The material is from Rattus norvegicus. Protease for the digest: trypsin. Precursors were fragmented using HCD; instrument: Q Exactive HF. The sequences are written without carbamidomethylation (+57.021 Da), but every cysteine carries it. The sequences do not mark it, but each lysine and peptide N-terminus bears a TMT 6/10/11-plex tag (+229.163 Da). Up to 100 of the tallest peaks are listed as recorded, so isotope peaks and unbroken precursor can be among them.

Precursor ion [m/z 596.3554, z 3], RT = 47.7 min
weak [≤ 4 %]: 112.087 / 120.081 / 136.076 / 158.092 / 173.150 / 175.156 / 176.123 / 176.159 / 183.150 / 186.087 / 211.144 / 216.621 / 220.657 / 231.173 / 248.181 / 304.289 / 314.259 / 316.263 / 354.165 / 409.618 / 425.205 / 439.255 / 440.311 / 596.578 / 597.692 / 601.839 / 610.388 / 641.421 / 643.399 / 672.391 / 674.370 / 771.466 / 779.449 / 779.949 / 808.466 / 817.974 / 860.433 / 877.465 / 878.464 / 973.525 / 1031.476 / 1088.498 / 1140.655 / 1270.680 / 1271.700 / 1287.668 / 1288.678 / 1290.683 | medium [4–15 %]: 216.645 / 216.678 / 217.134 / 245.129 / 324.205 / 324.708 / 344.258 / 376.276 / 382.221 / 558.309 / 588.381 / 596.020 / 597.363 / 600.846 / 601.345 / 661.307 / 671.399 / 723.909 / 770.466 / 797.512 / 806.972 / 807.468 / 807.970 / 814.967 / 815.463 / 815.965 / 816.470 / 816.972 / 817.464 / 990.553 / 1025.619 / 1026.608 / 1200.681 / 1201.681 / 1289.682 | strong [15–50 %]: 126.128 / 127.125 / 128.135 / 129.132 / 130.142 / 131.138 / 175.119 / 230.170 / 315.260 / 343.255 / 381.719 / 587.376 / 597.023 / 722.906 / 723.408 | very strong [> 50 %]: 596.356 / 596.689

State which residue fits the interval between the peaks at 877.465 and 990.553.
The interval measures 113.088 and matches leucine or isoleucine (L/I), residue mass 113.084.

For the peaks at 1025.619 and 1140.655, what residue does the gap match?
Gap of 115.036 observed, consistent with residue mass 115.027 for aspartate (D).

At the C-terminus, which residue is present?
It is arginine (R).

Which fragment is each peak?
175.119 y1 +R
324.205 y3²⁺ +KD
381.719 y4²⁺ +D
877.465 y5 +D
990.553 y6 +I
1200.681 y8 +PI
600.846 y8²⁺
674.370 y9²⁺ +F
722.906 y10²⁺ +P
343.255 b1 +L
440.311 b2 +P
587.376 b3 +F
797.512 b5 +PI
1025.619 b7 +ID
1140.655 b8 +D
806.972 b10²⁺ +KD
158.092 y1-NH3
860.433 y5-NH3
973.525 y6-NH3
315.260 a1
596.356 p³⁺
183.150 internal PI-CO
211.144 internal PI
217.134 internal PF-CO
245.129 internal PF
439.255 internal PIID
112.087 immonium R-NH3
120.081 immonium F
230.170 intact tag
126.128 tag reporter
127.125 tag reporter
128.135 tag reporter
129.132 tag reporter
130.142 tag reporter
131.138 tag reporter
176.123 y1 iso1
231.173 intact tag iso1
316.263 a1 iso1
324.708 y3²⁺ iso1
344.258 b1 iso1
382.221 y4²⁺ iso1
588.381 b3 iso1
596.689 p³⁺ iso1
597.023 p³⁺ iso2
601.345 y8²⁺ iso1
723.408 y10²⁺ iso1
723.909 y10²⁺ iso2
807.468 b10²⁺ iso1
807.970 b10²⁺ iso2
808.466 b10²⁺ iso3
878.464 y5 iso1
1201.681 y8 iso1

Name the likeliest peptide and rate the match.
LPFPIIDDKDR
Estimated probability: 99%